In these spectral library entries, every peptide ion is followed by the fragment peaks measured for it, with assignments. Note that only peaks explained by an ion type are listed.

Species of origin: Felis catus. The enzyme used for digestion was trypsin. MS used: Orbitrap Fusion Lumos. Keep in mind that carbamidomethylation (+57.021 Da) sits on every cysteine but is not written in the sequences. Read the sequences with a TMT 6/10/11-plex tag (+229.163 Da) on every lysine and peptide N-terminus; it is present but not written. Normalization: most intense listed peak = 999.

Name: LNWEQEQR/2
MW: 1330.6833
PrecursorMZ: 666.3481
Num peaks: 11
101.070 53 Q immonium
175.118 176 y1
230.170 999 intact tag
303.177 276 y2
343.253 132 b1
457.296 89 b2
560.275 104 y4
643.372 109 b3
772.422 171 b4
900.473 96 b5
1029.514 164 b6
P(correct): 99%

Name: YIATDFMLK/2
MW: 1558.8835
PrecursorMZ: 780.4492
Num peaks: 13
120.080 348 F immonium
136.075 280 Y immonium
230.170 999 intact tag
365.239 91 a1
376.275 759 y1
393.233 148 b1
489.360 160 y2
506.319 107 b2
767.468 100 y4
793.431 106 b5
983.549 96 y6
1054.584 206 y7
1071.531 140 b7
P(correct): 99%

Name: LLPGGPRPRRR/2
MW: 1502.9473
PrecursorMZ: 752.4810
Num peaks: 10
175.118 23 y1
230.169 612 intact tag
315.258 279 a1
343.253 816 b1
428.342 127 a2
456.337 661 b2
553.389 35 b3
951.566 63 y8
1048.620 999 y9
1161.703 214 y10
P(correct): 99%

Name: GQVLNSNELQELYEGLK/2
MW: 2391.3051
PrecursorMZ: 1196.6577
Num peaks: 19
136.075 131 Y immonium
230.169 999 intact tag
287.191 252 b1
376.275 899 y1
415.249 776 b2
486.321 312 a3
514.317 848 b3
546.379 776 y3
599.404 207 a4
627.404 356 b4
675.424 396 y4
741.444 544 b5
828.474 273 b6
838.486 446 y5
942.518 425 b7
951.567 224 y6
1071.564 521 b8
1080.612 279 y7
1188.144 352 parent-NH3^2+
P(correct): 99%